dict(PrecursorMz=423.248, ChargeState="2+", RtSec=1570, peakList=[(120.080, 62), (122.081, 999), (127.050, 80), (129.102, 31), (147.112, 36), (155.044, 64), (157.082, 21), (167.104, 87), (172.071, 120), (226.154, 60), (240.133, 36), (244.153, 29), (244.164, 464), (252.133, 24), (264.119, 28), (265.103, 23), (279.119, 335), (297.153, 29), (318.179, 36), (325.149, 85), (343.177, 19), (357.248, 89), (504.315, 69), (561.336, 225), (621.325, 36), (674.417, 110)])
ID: GNLGFLPK (confidence 99%)
PTMs: none
Formula: C40H64N10O10
Matched intensity: 45%
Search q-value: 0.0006
Protein match: Ribosomal protein L3 (SS50377_14282, V6LM36)
Residues: 12-19
Protein's organism: Spironucleus salmonicida
Annotated peaks: 120.080 = F immonium | 129.102 = y1-18 | 147.112 = y1 | 155.044 = b2-17 | 172.071 = b2 | 226.154 = y2-18 | 244.164 = y2 | 318.179 = int(LGF) | 325.149 = b4-17 | 357.248 = y3 | 504.315 = y4 | 561.336 = y5 | 674.417 = y6

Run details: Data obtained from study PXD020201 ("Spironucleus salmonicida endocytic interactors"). The sample material stems from Spironucleus salmonicida. Proteolysis was carried out with trypsin. Analysis was carried out on Orbitrap Fusion Lumos.